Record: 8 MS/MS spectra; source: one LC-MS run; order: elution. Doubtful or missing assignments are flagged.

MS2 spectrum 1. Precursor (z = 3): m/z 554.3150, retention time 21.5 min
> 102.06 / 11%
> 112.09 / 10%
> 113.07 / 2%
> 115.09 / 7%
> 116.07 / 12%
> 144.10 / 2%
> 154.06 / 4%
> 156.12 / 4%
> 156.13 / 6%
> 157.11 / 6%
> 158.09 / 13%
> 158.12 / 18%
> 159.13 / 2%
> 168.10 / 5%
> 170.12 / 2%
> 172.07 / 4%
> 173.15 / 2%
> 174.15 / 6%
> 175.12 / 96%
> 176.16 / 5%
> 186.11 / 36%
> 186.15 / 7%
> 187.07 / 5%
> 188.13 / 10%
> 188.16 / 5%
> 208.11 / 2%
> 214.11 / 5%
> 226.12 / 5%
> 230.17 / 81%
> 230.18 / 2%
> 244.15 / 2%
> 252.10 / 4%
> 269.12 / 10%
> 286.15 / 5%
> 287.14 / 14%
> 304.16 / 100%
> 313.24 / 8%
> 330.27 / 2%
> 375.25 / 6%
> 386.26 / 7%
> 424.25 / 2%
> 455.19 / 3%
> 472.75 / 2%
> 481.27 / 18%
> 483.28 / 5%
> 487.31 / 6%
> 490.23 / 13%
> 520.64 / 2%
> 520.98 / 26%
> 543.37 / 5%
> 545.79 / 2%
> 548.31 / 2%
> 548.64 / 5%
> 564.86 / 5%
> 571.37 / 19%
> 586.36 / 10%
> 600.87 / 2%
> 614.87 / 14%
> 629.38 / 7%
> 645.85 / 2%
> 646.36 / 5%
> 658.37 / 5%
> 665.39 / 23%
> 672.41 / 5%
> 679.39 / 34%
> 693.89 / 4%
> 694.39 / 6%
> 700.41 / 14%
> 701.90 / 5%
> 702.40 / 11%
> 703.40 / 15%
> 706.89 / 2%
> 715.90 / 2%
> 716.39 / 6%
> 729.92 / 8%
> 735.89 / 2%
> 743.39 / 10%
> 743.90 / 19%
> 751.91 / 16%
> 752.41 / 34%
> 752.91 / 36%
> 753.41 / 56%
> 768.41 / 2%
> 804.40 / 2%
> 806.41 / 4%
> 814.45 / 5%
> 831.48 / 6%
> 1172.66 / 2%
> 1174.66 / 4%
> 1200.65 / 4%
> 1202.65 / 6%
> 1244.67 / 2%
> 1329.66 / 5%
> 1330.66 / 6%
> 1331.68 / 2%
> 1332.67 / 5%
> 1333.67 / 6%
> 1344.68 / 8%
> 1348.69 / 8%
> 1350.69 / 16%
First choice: [TMT6plex]-IK[Succinyl]ENK[TMT6plex]GEER
Estimated confidence: 90%
Source protein: Hexokinase-2 (Hk2, O08528) | Measured neutral mass: 1659.923 Da
Fragment annotation:
m/z 304.16: y2
m/z 175.12: y1
m/z 230.17: intact tag
m/z 679.39: b7^2+
m/z 571.37: b2
m/z 481.27: y6^2+
m/z 700.41: b3
m/z 614.87: b6^2+
m/z 287.14: y2-17
m/z 158.09: y1-17
m/z 490.23: y4
m/z 102.06: imm. E
m/z 112.09: imm. R-17
m/z 586.36: b5^2+
m/z 157.11: y1-18
m/z 548.64: precursor-17^3+
m/z 814.45: b4
m/z 672.41: a3
m/z 658.37: int(ENK[TMT6plex]G)
m/z 286.15: y2-18
m/z 543.37: a2
m/z 548.31: precursor-18^3+
m/z 545.79: y7^2+
m/z 472.75: y6-17^2+
m/z 424.25: y5^2+

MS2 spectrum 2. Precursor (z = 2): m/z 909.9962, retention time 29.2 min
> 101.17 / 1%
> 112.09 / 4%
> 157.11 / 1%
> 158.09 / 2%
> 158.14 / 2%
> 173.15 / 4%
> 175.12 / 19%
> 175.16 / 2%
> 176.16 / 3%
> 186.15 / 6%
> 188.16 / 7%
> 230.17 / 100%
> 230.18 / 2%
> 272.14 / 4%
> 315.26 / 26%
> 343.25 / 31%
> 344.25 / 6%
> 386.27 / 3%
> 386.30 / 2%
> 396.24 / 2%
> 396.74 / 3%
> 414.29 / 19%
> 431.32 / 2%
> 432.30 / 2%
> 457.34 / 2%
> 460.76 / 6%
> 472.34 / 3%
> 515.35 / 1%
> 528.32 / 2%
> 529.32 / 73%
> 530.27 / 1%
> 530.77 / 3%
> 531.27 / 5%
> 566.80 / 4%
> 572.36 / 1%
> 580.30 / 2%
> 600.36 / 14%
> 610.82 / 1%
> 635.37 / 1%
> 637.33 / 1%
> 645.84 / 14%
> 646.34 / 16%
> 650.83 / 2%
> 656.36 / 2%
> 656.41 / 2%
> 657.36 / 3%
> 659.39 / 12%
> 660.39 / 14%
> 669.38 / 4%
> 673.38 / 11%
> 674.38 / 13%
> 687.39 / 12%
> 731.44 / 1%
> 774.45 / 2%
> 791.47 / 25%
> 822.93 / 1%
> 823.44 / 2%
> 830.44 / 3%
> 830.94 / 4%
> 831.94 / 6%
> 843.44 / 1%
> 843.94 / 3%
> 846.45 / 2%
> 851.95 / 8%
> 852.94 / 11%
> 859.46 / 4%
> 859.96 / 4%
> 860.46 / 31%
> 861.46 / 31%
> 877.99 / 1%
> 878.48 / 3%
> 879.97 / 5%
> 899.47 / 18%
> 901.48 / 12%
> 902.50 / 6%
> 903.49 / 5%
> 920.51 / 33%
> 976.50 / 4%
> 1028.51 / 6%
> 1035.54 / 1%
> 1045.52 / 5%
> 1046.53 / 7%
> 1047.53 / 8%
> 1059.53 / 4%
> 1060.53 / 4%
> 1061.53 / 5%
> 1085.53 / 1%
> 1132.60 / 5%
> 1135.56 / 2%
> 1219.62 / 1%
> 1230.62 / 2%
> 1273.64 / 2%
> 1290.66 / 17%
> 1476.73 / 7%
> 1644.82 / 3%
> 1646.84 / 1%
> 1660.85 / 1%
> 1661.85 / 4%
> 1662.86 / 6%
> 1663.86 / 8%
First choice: [TMT6plex]-IADASPDEGW[Oxidation]K[TMT6plex]R
Estimated confidence: 90%
Source protein: Titin (Ttn, A2ASS6) | Measured neutral mass: 1817.978 Da
Fragment annotation:
m/z 230.17: intact tag
m/z 529.32: b3
m/z 920.51: y5
m/z 343.25: b1
m/z 315.26: a1
m/z 791.47: y4
m/z 175.12: y1
m/z 414.29: b2
m/z 899.47: b7
m/z 1290.66: y9
m/z 646.34: y9^2+ M+1
m/z 600.36: b4
m/z 645.84: y9^2+
m/z 687.39: b5
m/z 901.48: precursor-17^2+
m/z 1476.73: y11
m/z 902.50: y5-18
m/z 1028.51: b8
m/z 903.49: y5-17
m/z 1132.60: y7
m/z 566.80: y7^2+
m/z 112.09: imm. R-17
m/z 669.38: b5-18
m/z 158.09: y1-17
m/z 1273.64: y9-17
m/z 774.45: y4-17
m/z 823.44: b11^2+ M+1
m/z 386.30: a2
m/z 1219.62: y8
m/z 822.93: b11^2+
m/z 157.11: y1-18
m/z 572.36: a4
m/z 1085.53: b9
m/z 515.35: y2-17
m/z 1035.54: y6

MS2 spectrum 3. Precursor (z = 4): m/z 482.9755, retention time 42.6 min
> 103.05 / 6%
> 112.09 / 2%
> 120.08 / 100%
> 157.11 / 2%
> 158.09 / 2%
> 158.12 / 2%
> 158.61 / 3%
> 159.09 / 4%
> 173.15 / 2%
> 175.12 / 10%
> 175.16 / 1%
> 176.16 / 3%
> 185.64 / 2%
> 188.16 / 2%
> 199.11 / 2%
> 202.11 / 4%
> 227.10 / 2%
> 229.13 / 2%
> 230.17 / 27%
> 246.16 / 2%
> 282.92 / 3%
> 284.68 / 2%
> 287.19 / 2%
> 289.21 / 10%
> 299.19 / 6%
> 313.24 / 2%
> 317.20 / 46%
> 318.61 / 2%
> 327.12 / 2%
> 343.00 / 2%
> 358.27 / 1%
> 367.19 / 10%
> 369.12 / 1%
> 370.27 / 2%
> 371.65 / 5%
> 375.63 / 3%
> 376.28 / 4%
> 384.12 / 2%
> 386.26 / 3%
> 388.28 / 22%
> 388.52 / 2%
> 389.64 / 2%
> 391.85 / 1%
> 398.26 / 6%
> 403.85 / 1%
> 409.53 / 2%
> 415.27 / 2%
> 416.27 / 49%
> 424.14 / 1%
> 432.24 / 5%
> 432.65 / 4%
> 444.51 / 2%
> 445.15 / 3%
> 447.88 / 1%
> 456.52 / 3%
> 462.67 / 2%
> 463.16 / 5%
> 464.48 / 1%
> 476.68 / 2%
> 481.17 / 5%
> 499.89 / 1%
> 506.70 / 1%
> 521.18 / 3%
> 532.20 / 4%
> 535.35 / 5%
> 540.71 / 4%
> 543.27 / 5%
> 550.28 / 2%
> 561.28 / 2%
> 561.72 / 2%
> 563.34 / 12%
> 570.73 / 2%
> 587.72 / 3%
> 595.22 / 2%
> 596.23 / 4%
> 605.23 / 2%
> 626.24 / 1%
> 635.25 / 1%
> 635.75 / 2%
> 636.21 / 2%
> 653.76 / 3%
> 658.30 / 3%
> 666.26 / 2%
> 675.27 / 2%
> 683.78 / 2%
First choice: [TMT6plex]-SVFPEQANNNEWAR plus a calcium ion in place of two protons (+37.947 Da), site not determined
Estimated confidence: 90%
Source protein: 26S proteasome non-ATPase regulatory subunit 3 (Psmd3, P14685) | Measured neutral mass: 1927.873 Da
Fragment annotation:
m/z 120.08: imm. F
m/z 416.27: b2
m/z 317.20: b1
m/z 230.17: intact tag
m/z 388.28: a2
m/z 563.34: b3
m/z 289.21: a1
m/z 175.12: y1
m/z 398.26: b2-18
m/z 432.24: y3
m/z 535.35: a3
m/z 159.09: imm. W
m/z 683.78: y11^2+
m/z 570.73: y9^2+
m/z 199.11: int(PE-28)
m/z 462.67: y7-17^2+
m/z 246.16: y2
m/z 229.13: y2-17
m/z 112.09: imm. R-17
m/z 158.09: y1-17
m/z 635.75: y10^2+ M+1
m/z 227.10: int(PE)
m/z 157.11: y1-18
m/z 561.72: y9-18^2+
m/z 626.24: y10-18^2+
m/z 506.70: y8^2+
m/z 635.25: y10^2+

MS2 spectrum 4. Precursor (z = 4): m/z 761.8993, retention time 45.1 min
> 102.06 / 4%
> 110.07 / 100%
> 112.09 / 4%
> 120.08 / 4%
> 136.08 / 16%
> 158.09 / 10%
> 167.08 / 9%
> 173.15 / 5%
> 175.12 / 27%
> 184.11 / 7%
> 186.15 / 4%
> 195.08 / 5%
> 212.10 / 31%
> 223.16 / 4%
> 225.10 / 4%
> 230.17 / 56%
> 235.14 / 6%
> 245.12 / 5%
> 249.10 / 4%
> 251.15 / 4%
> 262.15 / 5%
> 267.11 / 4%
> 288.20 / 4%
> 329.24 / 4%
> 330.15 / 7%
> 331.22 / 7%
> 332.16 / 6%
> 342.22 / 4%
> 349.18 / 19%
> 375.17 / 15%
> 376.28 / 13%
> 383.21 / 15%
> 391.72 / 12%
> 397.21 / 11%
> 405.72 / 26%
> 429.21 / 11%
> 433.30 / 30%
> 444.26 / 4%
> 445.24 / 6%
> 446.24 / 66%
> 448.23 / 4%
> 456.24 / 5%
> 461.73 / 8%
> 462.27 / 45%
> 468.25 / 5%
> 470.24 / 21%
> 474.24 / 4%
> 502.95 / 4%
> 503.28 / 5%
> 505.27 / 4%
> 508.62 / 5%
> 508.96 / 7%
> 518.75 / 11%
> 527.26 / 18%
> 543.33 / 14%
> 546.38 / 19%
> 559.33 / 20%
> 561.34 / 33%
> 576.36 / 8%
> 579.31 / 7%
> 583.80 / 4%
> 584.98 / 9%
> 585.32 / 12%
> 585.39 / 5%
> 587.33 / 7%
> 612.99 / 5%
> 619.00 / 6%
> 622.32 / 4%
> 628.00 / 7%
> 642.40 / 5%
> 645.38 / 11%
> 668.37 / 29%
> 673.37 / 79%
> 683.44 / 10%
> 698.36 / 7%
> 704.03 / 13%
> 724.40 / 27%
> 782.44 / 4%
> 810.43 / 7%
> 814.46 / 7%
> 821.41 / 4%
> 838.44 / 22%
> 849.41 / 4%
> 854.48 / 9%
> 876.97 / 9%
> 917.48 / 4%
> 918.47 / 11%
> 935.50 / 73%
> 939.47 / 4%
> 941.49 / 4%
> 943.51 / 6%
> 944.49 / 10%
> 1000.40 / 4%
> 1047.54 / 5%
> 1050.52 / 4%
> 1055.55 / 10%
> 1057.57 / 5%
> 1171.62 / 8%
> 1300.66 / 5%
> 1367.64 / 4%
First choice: unassigned
Measured neutral mass: 3043.568 Da

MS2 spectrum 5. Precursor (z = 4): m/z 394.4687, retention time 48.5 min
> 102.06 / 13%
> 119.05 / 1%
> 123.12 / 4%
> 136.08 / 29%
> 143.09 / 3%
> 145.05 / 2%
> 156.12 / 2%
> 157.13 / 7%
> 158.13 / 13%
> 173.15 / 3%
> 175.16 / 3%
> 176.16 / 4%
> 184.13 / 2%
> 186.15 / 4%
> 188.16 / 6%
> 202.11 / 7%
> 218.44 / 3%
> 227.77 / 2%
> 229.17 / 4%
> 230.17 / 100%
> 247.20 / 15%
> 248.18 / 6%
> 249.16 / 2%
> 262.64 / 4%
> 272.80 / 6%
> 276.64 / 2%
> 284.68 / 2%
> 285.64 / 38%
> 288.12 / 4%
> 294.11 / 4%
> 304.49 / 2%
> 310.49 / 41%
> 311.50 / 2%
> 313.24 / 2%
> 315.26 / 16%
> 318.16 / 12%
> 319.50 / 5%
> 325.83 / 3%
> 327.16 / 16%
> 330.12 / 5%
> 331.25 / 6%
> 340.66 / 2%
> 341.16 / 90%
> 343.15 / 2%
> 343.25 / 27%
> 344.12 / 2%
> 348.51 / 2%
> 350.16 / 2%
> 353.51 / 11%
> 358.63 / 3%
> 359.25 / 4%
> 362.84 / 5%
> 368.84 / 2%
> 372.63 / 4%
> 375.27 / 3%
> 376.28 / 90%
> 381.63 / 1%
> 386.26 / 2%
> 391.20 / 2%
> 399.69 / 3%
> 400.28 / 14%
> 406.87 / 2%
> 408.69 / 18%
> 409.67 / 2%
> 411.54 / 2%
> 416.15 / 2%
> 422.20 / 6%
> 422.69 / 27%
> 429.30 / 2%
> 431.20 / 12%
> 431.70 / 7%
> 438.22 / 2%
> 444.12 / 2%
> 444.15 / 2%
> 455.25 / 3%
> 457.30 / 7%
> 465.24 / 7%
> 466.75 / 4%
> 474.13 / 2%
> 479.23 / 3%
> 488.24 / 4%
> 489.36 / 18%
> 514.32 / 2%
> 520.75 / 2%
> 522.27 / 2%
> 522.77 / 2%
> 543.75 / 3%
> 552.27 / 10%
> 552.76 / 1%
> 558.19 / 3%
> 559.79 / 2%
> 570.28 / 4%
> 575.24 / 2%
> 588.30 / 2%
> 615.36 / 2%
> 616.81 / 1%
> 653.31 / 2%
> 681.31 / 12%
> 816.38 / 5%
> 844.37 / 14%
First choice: [TMT6plex]-IGGGEYIELK[TMT6plex] with a calcium ion in place of two protons (+37.947 Da); the site is not settled
Estimated confidence: 90%
Source protein: Titin (Ttn, A2ASS6) | Measured neutral mass: 1573.846 Da
Fragment annotation:
m/z 230.17: intact tag
m/z 376.28: y1
m/z 136.08: imm. Y
m/z 343.25: b1
m/z 489.36: y2
m/z 315.26: a1
m/z 400.28: b2
m/z 844.37: b6
m/z 102.06: imm. E
m/z 681.31: b5
m/z 457.30: b3
m/z 816.38: a6
m/z 359.25: y1-17
m/z 559.79: y7^2+
m/z 588.30: y8^2+
m/z 444.15: int(E[Cation:Ca]YI)
m/z 653.31: a5
m/z 429.30: a3
m/z 522.77: y6-18^2+ M+1
m/z 522.27: y6-18^2+
m/z 514.32: b4
m/z 616.81: y9^2+

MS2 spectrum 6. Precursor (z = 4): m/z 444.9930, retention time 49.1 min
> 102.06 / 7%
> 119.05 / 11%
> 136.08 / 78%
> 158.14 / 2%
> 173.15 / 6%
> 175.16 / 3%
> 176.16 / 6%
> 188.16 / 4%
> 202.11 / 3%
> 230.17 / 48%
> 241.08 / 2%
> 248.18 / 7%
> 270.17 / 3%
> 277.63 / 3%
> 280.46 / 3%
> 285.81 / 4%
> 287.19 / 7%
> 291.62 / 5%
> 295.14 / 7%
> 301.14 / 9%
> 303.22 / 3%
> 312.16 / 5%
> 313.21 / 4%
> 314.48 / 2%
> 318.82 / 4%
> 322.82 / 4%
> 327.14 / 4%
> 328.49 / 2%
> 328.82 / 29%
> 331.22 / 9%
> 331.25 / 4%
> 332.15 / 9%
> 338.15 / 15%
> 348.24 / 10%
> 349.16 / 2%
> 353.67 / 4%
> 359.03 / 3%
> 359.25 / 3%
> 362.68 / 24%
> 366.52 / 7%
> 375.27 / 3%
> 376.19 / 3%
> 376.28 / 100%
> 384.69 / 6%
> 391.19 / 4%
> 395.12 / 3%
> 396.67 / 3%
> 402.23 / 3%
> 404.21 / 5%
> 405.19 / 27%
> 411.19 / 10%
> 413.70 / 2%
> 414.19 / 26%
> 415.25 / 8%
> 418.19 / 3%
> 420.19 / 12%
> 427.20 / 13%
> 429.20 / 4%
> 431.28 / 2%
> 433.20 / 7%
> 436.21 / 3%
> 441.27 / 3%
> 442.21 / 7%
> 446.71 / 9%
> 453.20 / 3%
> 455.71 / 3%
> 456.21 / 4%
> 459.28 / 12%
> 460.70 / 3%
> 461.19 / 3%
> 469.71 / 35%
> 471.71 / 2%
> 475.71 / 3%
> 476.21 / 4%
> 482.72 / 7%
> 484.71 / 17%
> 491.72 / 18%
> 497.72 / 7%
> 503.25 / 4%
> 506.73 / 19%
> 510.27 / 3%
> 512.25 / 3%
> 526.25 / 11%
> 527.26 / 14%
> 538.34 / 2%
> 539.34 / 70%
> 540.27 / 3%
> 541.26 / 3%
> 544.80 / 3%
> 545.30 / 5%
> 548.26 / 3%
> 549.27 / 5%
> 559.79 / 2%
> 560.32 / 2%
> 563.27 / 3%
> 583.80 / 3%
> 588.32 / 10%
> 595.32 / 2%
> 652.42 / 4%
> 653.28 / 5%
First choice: [TMT6plex]-TQEAVSELIYK[TMT6plex] + a calcium ion in place of two protons (+37.947 Da) (site open)
Estimated confidence: 90%
Source protein: Nebulin (Neb, A0A571BF58) | Measured neutral mass: 1775.943 Da
Fragment annotation:
m/z 376.28: y1
m/z 136.08: imm. Y
m/z 539.34: y2
m/z 230.17: intact tag
m/z 459.28: b2
m/z 588.32: b3
m/z 331.22: b1
m/z 102.06: imm. E
m/z 652.42: y3
m/z 359.25: y1-17
m/z 441.27: b2-18
m/z 270.17: y2^2+
m/z 510.27: y6^2+
m/z 303.22: a1
m/z 560.32: a3
m/z 595.32: y8^2+
m/z 431.28: a2

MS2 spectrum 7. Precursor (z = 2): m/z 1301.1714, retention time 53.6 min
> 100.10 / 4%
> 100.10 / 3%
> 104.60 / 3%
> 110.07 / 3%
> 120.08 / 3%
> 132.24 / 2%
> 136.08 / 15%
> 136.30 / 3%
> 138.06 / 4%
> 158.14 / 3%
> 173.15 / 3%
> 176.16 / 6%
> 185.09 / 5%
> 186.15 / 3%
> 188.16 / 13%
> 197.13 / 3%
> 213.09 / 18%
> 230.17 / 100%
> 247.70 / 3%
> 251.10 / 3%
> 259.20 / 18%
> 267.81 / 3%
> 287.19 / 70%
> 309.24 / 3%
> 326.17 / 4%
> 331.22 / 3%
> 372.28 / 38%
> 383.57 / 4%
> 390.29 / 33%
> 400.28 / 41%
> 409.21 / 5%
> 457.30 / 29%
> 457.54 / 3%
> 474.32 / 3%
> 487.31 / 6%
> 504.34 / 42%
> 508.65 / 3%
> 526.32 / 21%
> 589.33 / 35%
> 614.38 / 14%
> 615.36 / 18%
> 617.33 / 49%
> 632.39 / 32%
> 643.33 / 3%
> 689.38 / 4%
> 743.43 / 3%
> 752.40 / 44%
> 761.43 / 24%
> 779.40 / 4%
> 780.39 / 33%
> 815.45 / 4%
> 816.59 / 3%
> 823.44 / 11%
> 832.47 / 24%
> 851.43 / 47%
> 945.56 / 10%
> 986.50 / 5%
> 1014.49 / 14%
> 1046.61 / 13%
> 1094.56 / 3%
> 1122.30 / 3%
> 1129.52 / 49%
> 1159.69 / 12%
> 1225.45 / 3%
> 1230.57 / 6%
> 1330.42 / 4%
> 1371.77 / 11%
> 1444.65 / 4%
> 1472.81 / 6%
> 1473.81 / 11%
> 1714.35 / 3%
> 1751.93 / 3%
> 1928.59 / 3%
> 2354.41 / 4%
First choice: unassigned
Measured neutral mass: 2600.328 Da

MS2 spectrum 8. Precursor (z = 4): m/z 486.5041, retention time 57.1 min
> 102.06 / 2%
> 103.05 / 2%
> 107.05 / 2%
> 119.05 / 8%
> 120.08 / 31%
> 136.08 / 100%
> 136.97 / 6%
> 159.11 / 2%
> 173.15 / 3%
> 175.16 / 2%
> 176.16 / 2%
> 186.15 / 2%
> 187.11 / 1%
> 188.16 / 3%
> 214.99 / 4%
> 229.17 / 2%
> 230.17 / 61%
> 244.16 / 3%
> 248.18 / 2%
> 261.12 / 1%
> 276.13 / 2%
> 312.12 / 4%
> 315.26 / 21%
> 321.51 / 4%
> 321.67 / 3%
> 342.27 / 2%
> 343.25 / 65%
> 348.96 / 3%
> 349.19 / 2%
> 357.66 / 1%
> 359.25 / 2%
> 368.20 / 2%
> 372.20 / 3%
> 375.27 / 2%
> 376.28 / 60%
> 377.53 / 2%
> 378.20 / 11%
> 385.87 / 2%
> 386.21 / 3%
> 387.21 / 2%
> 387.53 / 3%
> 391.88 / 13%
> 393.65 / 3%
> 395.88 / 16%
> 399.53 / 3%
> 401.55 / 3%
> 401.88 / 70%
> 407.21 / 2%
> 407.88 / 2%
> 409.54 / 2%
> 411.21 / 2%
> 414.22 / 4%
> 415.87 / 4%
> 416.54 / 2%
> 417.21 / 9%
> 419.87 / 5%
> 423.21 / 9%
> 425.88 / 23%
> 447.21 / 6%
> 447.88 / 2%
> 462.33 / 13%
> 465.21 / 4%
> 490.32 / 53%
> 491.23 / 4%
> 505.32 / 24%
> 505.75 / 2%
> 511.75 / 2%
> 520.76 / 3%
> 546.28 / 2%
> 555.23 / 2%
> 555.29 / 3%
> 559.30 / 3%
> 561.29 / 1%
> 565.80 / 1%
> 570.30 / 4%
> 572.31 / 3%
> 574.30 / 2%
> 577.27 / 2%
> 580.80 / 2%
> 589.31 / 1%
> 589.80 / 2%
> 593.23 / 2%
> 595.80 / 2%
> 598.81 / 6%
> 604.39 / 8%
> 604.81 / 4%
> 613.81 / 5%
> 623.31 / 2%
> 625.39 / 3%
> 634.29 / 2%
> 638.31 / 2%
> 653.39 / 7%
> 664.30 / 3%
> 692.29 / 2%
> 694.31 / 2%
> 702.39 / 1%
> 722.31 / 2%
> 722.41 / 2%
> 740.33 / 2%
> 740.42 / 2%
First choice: [TMT6plex]-LFYSVLM[Oxidation]SDVEK[TMT6plex] and a calcium ion in place of two protons (+37.947 Da), position not fixed by the fragments
Estimated confidence: 90%
Source protein: NADP-dependent malic enzyme (Me1, P06801) | Measured neutral mass: 1941.987 Da
Fragment annotation:
m/z 136.08: imm. Y
m/z 343.25: b1
m/z 230.17: intact tag
m/z 376.28: y1
m/z 490.32: b2
m/z 120.08: imm. F
m/z 505.32: y2
m/z 315.26: a1
m/z 462.33: a2
m/z 604.39: y3
m/z 653.39: b3
m/z 625.39: a3
m/z 244.16: y2-18^2+
m/z 740.42: b4
m/z 722.41: b4-18
m/z 102.06: imm. E
m/z 359.25: y1-17
m/z 740.33: y4-17
m/z 159.11: int(SV-28)
m/z 187.11: int(SV)

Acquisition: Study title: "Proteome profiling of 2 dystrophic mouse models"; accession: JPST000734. The sample was prepared from Mus musculus. Sample conditions: strain: C57BL/6 background; material: tibialis anterior muscle; health: mixed: healthy and Duchenne muscular dystrophy models; time: 16 weeks of age; multiplexed genotypes: wild type, mdx, mdx52 (3 mice each); fraction: IEF fraction 49. The protein sample was treated with trypsin for digestion. Instrument: Q Exactive (fragmentation by HCD).